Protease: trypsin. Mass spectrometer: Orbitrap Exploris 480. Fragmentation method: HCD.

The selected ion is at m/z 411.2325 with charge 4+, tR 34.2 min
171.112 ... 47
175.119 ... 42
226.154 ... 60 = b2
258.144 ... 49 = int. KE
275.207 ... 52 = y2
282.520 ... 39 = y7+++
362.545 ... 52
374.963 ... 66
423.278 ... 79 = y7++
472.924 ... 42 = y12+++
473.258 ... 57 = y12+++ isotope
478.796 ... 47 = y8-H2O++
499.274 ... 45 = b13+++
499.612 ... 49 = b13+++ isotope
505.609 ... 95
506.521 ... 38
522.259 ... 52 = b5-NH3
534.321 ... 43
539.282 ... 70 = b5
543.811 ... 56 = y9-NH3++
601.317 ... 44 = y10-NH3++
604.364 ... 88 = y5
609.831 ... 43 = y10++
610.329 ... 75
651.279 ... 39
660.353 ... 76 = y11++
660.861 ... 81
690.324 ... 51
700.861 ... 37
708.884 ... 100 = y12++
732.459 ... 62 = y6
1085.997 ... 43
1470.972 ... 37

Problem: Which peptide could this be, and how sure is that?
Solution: {"KPPTDEELKETVKK": 0.99}

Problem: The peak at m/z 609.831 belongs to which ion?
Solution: The signal at m/z 609.831 is annotated y10++: the last 10 residues (DEELKETVKK), charge 2+.

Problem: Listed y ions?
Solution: y2, y5, y6, y7, y10, y11 and y12.

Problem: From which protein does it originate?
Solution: Protein DEK (Dek, Q7TNV0), residues 323 to 336.

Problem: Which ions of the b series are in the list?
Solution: b2, b5 and b13.